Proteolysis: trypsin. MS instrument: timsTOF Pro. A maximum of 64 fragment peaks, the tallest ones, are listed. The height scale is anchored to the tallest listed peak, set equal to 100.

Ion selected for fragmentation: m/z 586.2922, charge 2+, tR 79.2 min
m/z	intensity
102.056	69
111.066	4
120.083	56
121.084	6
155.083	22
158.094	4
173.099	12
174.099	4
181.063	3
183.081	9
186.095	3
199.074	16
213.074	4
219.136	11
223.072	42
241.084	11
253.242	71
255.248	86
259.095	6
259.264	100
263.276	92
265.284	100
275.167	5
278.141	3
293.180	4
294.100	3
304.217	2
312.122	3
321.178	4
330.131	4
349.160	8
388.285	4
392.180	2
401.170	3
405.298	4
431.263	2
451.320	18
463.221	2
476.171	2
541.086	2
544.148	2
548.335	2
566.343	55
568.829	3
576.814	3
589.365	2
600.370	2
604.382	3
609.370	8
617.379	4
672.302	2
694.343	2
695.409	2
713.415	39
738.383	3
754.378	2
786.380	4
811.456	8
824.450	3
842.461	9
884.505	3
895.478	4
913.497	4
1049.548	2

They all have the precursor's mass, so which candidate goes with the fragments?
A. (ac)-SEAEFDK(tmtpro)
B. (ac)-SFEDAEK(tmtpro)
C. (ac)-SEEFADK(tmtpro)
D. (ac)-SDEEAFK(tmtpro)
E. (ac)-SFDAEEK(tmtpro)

Which one? A, (ac)-SEAEFDK(tmtpro). Matched b and y ions: 7 for A, 2 for B, 4 for C, 1 for D and 2 for E.

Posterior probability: 99%
Labelled peaks:
102.056  a1
120.083  immonium F
241.084  b2-H2O
259.095  b2
312.122  b3-H2O
330.131  b3
451.320  y1
548.335  y2-H2O
566.343  y2
695.409  y3-H2O
713.415  y3
824.450  y4-H2O
842.461  y4
895.478  y5-H2O
913.497  y5